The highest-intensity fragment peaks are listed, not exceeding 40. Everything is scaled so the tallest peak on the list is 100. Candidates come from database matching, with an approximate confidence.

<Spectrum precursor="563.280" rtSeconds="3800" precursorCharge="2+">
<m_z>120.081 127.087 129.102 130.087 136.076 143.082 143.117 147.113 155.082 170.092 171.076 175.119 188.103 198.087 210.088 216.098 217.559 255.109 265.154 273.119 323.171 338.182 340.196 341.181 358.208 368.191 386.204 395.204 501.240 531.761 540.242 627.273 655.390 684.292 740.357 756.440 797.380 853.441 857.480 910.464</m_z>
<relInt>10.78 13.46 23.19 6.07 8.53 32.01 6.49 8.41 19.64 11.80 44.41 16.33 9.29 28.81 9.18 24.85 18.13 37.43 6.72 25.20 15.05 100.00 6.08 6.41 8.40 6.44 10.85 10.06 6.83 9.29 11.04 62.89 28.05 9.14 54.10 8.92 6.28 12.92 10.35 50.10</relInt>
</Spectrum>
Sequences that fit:
* (cam)-GTGLLSSDYR [65%]
* another sequence or form [35%]
Observed mass: 1124.545 Da
Matched peaks: 175.119 y_1 | 338.182 y_2 | 540.242 y_4 | 627.273 y_5 | 740.357 y_6 | 853.441 y_7 | 910.464 y_8 | 216.098 b_2 | 273.119 b_3 | 386.204 b_4 | 198.087 b_2-H2O | 255.109 b_3-H2O | 368.191 b_4-H2O | 188.103 a_2 | 358.208 a_4 | 136.076 immonium Y

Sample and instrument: The sample is from Homo sapiens. Experimental condition: material: CD4+ T helper cells (TH0 culture); treatment: UV crosslinking; extract: oligo-dT RNA interactome capture eluate, RNase treated. Proteins were proteolysed with trypsin. Tandem mass spectra were obtained on Q Exactive HF by means of HCD fragmentation.